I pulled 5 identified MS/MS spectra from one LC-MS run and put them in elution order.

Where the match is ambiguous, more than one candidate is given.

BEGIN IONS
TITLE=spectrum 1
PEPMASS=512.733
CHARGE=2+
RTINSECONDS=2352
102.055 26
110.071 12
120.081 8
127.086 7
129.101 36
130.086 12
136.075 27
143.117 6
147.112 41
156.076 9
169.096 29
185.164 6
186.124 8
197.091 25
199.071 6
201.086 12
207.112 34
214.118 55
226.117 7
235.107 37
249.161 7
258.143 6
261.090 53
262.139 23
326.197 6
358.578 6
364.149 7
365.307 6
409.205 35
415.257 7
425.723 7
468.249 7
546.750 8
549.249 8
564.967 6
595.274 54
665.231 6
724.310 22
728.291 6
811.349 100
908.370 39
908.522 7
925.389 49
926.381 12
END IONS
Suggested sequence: VNSEGEFDK [secure]
Peak annotations: 147.112 (y1), 262.139 (y2), 409.205 (y3), 595.274 (y5), 724.310 (y6), 811.349 (y7), 925.389 (y8), 214.118 (b2), 129.101 (y1-H2O), 130.086 (y1-NH3), 908.370 (y8-NH3), 197.091 (b2-NH3), 186.124 (a2), 102.055 (E immonium), 120.081 (F immonium)

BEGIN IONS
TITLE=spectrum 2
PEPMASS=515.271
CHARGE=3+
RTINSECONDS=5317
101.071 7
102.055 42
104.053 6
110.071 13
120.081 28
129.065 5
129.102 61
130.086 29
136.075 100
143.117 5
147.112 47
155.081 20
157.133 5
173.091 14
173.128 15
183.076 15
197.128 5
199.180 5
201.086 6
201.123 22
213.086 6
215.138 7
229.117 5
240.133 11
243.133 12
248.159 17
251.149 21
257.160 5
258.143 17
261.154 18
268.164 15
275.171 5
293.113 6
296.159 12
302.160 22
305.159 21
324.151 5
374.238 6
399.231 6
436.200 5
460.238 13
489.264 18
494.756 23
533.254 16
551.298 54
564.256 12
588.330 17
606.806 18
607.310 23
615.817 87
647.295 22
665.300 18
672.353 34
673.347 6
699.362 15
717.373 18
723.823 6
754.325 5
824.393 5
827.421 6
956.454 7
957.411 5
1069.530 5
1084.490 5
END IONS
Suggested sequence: EAIELREAVEQ(deam)QK [secure]
Peak annotations: 147.112 (y1), 275.171 (y2), 533.254 (y4), 494.756 (y8^2+), 551.298 (y9^2+), 615.817 (y10^2+), 672.353 (y11^2+), 201.086 (b2), 129.102 (y1-H2O), 130.086 (y1-NH3), 257.160 (y2-H2O), 258.143 (y2-NH3), 606.806 (y10-H2O^2+), 607.310 (y10-NH3^2+), 183.076 (b2-H2O), 296.159 (b3-H2O), 102.055 (a1), 173.091 (a2), 201.123 (VE-CO internal), 215.138 (IE-CO internal), 229.117 (VE internal), 243.133 (IE internal), 399.231 (ELR internal), 101.071 (Q immonium)

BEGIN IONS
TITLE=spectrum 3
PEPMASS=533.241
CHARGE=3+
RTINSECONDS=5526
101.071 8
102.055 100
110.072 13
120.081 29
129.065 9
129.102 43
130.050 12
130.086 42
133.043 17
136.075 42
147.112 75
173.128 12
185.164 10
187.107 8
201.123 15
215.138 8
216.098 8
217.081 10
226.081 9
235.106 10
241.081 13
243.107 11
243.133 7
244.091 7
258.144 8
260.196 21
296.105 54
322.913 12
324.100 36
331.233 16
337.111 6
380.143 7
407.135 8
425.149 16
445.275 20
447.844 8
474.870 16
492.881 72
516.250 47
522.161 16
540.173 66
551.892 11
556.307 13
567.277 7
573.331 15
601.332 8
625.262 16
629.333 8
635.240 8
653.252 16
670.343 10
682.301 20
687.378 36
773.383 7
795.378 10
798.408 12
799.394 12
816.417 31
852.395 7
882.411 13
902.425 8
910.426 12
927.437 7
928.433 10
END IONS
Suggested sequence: C(cam)YTDLEENQNALK [secure]
Peak annotations: 147.112 (y1), 260.196 (y2), 331.233 (y3), 445.275 (y4), 573.331 (y5), 687.378 (y6), 816.417 (y7), 324.100 (b2), 425.149 (b3), 540.173 (b4), 653.252 (b5), 129.102 (y1-H2O), 130.086 (y1-NH3), 556.307 (y5-NH3), 670.343 (y6-NH3), 798.408 (y7-H2O), 799.394 (y7-NH3), 928.433 (y8-NH3), 407.135 (b3-H2O), 522.161 (b4-H2O), 635.240 (b5-H2O), 133.043 (a1), 296.105 (a2), 625.262 (a5), 215.138 (LE-CO internal), 216.098 (EN-CO internal), 217.081 (TD internal), 226.081 (EN-H2O internal), 243.107 (NQ internal), 243.133 (LE internal), 244.091 (EN internal), 380.143 (YTD internal), 101.071 (Q immonium), 102.055 (E immonium), 136.075 (Y immonium)

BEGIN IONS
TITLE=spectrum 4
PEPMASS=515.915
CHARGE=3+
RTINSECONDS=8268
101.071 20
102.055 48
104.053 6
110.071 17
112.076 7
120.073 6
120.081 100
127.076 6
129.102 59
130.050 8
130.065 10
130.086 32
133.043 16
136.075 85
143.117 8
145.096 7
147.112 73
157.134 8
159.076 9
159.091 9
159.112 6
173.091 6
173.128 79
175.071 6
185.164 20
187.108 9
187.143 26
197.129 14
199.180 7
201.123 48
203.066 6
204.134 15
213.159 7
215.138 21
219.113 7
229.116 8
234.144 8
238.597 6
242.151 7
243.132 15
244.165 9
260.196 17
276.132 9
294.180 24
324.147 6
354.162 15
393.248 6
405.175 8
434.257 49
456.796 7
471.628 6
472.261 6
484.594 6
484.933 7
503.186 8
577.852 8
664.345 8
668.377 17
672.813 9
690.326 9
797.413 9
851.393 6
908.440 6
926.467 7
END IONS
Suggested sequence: TAC(cam)TSVEEFQVFK [secure]
Peak annotations: 147.112 (y1), 294.180 (y2), 393.248 (y3), 197.129 (y3^2+), 668.377 (y5), 797.413 (y6), 926.467 (y7), 173.091 (b2), 129.102 (y1-H2O), 130.086 (y1-NH3), 908.440 (y7-H2O), 503.186 (b5-H2O), 145.096 (a2), 405.175 (EFQ internal), 101.071 (Q immonium), 102.055 (E immonium), 120.081 (F immonium), 133.043 (C(cam) immonium)

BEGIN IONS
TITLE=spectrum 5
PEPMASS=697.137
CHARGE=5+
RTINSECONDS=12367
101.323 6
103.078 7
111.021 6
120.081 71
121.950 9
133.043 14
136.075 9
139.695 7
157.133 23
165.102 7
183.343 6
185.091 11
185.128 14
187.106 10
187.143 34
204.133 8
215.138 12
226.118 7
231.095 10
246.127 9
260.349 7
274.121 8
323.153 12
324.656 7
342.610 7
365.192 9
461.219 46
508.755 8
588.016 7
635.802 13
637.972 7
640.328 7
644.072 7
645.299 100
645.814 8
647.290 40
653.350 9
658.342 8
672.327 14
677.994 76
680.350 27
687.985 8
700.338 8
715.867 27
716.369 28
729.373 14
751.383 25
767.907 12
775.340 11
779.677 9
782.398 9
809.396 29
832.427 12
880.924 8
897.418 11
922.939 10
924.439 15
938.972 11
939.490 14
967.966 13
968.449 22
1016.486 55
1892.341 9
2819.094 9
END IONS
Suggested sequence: LASGETVAAFC(cam)LTEPSSGSDAASIRTSAVPSPC(cam)GK [probable]
Peak annotations: 204.133 (y2), 461.219 (y4), 645.299 (y6), 323.153 (y6^2+), 680.350 (y13^2+), 715.867 (y14^2+), 751.383 (y15^2+), 880.924 (y18^2+), 924.439 (y19^2+), 967.966 (y20^2+), 1016.486 (y21^2+), 677.994 (y21^3+), 185.128 (b2), 658.342 (b7), 729.373 (b8), 187.106 (y2-NH3), 640.328 (b7-H2O), 782.398 (b9-H2O), 157.133 (a2), 185.091 (PS internal), 187.143 (LT-CO internal), 215.138 (LT internal), 231.095 (ET internal), 246.127 (C(cam)L-CO internal), 274.121 (C(cam)L internal), 120.081 (F immonium), 133.043 (C(cam) immonium), 716.369 (y14^2+ M+1)

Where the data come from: Sample: Homo sapiens. Sample details: material: colorectal tissue, microdissected cells (FFPE); clinical group: normal mucosa. Cleaved with trypsin. Acquired with HCD fragmentation.